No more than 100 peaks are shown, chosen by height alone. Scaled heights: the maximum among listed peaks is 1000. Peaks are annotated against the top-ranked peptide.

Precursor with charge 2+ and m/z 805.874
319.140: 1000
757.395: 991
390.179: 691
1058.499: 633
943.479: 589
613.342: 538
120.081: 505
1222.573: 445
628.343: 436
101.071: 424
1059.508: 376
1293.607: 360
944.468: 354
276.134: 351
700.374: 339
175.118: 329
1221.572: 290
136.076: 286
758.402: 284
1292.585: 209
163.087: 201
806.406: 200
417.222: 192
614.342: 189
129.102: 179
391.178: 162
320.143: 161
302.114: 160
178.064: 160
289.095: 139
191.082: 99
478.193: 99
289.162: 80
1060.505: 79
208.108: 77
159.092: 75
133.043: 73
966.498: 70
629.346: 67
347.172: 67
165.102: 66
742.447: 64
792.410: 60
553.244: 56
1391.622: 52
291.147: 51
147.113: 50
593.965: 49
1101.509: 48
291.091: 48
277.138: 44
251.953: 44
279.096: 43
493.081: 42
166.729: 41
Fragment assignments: y1 175.12; y2 289.16; y3 417.22; y5 613.34; y6 700.37; y7 757.40; y8 943.48; y9 1058.50; y10 1221.57; y11 1292.59; b1 191.08; b2 319.14; b3 390.18; b4 553.24; b2-17 302.11; a1 163.09; a2 291.15; int. YD 279.10; int. QAYD 478.19; Imm-Q 101.07; Imm-F 120.08; Imm-Y 136.08; Imm-W 159.09; b2+i 320.14; b3+i 391.18; y5+i 614.34; y7+i 758.40; y9+i 1059.51; y9+2i 1060.51
Plausible peptides:
1. (+43.01)-FQAYDWGSPVQNR (99%)
Mods: carbamylation on the N-terminus | Formula: C72H99N21O22 | Explained intensity: 72% | Backbone bonds with an ion: 11 of 12 | Protein match: Gastric triacylglycerol lipase (LIPF, P07098) | Protein positions: 303-315 | Measured neutral mass: 1609.733 Da | Order taken from the database: P9-V10

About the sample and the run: The material is from Homo sapiens. Sample conditions: fraction: 09. Peptides were generated by digestion with trypsin. Fragmentation | HCD.